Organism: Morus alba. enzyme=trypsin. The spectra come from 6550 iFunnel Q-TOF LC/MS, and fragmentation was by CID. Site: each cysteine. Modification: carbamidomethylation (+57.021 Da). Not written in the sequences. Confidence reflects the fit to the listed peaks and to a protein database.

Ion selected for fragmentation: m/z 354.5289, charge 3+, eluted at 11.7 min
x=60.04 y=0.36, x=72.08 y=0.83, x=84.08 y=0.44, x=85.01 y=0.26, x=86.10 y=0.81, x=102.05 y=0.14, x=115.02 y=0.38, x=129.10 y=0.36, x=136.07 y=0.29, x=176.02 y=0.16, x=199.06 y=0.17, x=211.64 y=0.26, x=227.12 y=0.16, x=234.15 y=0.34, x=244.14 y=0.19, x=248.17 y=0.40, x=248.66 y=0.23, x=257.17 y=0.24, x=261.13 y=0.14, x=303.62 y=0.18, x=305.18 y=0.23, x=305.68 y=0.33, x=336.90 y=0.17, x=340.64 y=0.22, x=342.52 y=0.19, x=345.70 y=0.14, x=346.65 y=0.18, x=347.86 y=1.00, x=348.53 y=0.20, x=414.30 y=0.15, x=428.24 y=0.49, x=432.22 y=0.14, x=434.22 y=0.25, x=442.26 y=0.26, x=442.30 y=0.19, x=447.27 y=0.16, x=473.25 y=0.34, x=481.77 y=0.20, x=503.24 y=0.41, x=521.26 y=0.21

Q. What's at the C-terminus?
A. Lysine (K).

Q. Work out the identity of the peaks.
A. {"234.15": "y2 +SK", "305.18": "y3 +A", "434.22": "y4 +E", "521.26": "y5 +S", "261.13": "y5++", "481.77": "y9++", "428.24": "b4", "129.10": "y1-H2O", "503.24": "y5-H2O", "473.25": "y9-NH3++", "305.68": "b6-H2O++", "348.53": "prec-H2O+++", "442.26": "KAEI internal", "60.04": "immonium S", "72.08": "immonium V", "84.08": "immonium K-NH3", "86.10": "immonium L/I"}

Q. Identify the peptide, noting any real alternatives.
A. VKAEISEASK (prob. 0.90)

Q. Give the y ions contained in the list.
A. y2, y3, y4, y5 and y9.

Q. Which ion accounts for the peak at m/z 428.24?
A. The signal at m/z 428.24 is annotated b4: the first 4 residues (VKAE), charge 1+.

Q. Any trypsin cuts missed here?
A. 1 skipped, after K2.

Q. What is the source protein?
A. Complex III subunit II (a-MPP, Q948V5), residues 194 to 203; number of other genes with the same peptide: 1.